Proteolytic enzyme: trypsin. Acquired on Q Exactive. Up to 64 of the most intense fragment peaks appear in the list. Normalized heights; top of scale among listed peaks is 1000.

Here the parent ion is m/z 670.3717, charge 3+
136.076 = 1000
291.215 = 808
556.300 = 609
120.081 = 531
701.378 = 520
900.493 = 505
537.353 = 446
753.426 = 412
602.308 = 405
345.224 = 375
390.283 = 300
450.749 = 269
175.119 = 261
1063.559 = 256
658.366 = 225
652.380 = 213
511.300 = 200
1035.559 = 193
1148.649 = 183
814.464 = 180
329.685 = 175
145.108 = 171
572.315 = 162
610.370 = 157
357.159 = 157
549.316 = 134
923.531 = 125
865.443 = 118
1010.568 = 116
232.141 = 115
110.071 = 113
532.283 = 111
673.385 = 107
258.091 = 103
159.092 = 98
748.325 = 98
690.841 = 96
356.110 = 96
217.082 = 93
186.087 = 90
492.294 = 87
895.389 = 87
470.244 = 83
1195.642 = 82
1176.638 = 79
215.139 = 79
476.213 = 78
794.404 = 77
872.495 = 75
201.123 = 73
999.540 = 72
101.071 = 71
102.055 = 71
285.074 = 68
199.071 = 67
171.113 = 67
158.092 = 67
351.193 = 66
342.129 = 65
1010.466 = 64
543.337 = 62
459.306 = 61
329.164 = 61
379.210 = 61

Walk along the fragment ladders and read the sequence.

Precursor m/z 670.3717, charge 3+, neutral mass 2008.093 Da.

From the C-terminus, the y series, with water plus one proton (19.018) as its origin:
y1 291.215: +272.197 = K(+144.10)
y2 390.283: +99.068 = V
y3 537.353: +147.070 = F
y4 652.380: +115.027 = D
y5 753.426: +101.046 = T
y7 923.531: +170.105 = a gap (could be A + V, or G + L/I, in either order)
y8 1010.568: +87.037 = S
y10 1195.642: +185.074 = a gap (could be A + N, or G + Q, in either order)
Last y ion to MH+: 813.46 = residues not identified by this step

b-ion series, N-terminus onward, starting at 1.007 (a proton):
b1 232.141: +231.134 = S with the terminal +144.10
b2 345.224: +113.083 = L/I
b4 602.308: +257.084 = a gap (could be C(+57.02) + P, or E + Q, in either order)
b5 701.378: +99.070 = V
b6 814.464: +113.086 = L/I
b8 999.540: +185.076 = a gap (could be A + N, or G + Q, in either order)

Sequence with mass gaps: [iTRAQ4plex]-SL{257.084}VL{185.076}S{170.105}TDFVK[iTRAQ4plex]. Leu and Ile weigh the same, so both are written L.

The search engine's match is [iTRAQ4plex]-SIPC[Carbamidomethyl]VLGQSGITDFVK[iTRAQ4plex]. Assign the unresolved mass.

257.084 Da is PC[Carbamidomethyl], whose residues add up to 257.083.
185.076 Da is GQ, whose residues add up to 185.080.
170.105 Da is GI, whose residues add up to 170.106.
Whole peptide: calculated 2008.091 Da, measured 2008.093.

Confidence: 99%
Fragment ions:
y1	291.215
y2	390.283
y3	537.353
y4	652.380
y5	753.426
y7	923.531
y8	1010.568
y10	1195.642
b1	232.141
b2	345.224
b4	602.308
b5	701.378
b6	814.464
b8	999.540
a5	673.385
internal-PC[Carbamidomethyl]V	357.159
internal-IPC[Carbamidomethyl]V	470.244
imm. Q	101.071
imm. F	120.081
intact tag	145.108